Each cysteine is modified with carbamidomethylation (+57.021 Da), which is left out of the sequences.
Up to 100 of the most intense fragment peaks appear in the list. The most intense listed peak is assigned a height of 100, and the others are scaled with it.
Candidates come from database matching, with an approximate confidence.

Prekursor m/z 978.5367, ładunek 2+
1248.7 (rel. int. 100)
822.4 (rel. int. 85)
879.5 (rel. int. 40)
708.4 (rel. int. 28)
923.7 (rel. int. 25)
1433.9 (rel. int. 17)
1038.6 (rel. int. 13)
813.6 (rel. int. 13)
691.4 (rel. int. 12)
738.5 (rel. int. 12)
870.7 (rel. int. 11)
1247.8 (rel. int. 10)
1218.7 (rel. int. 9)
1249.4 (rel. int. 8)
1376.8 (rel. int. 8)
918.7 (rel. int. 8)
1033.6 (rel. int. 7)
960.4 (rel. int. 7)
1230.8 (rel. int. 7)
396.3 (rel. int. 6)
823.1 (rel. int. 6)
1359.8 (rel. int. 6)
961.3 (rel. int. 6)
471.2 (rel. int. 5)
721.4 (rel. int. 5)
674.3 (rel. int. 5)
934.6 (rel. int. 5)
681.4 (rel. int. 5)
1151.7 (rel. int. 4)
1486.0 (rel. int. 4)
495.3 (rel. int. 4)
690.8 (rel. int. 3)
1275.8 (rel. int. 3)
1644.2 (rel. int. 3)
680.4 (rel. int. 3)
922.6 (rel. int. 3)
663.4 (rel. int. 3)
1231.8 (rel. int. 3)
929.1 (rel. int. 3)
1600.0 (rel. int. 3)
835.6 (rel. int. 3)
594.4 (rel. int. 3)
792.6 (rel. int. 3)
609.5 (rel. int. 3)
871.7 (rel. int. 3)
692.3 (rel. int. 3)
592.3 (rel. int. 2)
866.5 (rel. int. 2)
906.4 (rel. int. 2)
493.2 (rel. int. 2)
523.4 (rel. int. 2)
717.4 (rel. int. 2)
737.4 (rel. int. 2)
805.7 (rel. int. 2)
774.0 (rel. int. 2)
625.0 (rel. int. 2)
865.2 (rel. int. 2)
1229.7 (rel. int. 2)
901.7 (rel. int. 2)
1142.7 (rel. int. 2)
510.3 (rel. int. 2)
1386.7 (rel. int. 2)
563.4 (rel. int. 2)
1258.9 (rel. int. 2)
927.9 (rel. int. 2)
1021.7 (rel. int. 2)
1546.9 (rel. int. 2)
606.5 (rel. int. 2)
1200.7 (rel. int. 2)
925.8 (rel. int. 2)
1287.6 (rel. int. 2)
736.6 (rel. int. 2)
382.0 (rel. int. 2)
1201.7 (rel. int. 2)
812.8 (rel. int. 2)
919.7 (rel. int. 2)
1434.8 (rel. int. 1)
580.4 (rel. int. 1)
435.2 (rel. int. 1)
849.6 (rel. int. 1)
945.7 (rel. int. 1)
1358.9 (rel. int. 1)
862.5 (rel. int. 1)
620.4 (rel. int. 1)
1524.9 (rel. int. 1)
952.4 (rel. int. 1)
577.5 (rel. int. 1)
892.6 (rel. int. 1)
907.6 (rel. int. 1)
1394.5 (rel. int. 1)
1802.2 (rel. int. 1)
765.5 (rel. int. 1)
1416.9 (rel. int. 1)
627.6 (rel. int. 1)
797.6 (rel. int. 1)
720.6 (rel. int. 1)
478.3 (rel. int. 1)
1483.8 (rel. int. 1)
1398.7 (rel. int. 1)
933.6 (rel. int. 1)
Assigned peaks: y4 (471.2), y6 +PI (681.4), y7 +G (738.5), y8 +Q (866.5), y9 +G (923.7), y10 +D (1038.6), y11 +I (1151.7), y12 +P (1248.7), y13 +Q (1376.8), y14 +G (1433.9), y14(2+) (717.4), y15(2+) +L (774.0), y16(2+) +P (822.4), y17(2+) +N (879.5), y18(2+) +V (929.1), b5 (523.4), b7 +GQ (708.4), b8 +P (805.7), b9 +I (918.7), b10 +D (1033.6), b12 +GQ (1218.7), b13 +G (1275.8), b16 +PIN (1600.0), y6-H2O (663.4), y12-H2O (1230.8), y13-NH3 (1359.8), y16-H2O(2+) (813.6), y17-H2O(2+) (870.7), b7-NH3 (691.4), a5 (495.3), a13 (1247.8), b7-NH3 isotope (692.3), b9 isotope (919.7), y12-H2O isotope (1231.8), y14 isotope (1434.8)
Candidate: VVNPLGQPIDGQGPINTTK(+8)
Estimated confidence: high, 99%
Next best: -
Modifications: a heavy SILAC label on K19; Elemental formula: C79[13C]6H142N22[15N]2O28; Monoisotopic mass: 1955.0567 Da; Precursor error: +1.1 ppm; Protein match: ATP synthase subunit alpha (atpA, A6QIU9); Position in protein: 107-125; Organism: Staphylococcus aureus

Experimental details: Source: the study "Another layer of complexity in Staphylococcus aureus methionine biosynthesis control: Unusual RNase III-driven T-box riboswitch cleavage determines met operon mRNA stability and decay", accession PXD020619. Organism: Staphylococcus aureus subsp. aureus str. Newman. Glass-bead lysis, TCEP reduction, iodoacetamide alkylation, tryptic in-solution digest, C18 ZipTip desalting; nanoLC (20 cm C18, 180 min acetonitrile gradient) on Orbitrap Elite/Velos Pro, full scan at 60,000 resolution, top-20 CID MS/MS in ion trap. The protein sample was treated with trypsin for digestion. Precursor fragmentation: CID. Fragment m/z values are accurate only to about 0.5.